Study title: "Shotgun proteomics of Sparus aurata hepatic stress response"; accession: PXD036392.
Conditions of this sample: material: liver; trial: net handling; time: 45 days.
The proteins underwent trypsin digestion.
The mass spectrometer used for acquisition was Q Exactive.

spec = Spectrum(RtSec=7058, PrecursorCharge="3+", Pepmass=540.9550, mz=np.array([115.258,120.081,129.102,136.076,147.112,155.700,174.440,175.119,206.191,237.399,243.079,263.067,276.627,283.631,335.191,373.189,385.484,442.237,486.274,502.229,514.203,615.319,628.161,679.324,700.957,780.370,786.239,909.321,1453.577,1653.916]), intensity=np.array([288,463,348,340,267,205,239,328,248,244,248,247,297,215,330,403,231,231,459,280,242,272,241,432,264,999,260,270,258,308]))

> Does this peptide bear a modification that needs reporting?
Nope.

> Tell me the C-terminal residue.
Lysine [K].

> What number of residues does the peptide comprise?
14 residues in total.

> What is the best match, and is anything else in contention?
MQLLEIITTDQTSK
How sure: 99%

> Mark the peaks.
780.37 (y7); 486.27 (b4); 679.32 (y6); 373.19 (b3); 129.10 (y1-H2O); 335.19 (y3); 615.32 (b5); 147.11 (y1); 243.08 (b2-NH3)

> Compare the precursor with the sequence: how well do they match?
We calculate m/z 540.9553, so the error is -0.5 ppm.

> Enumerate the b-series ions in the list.
b3, b4 and b5.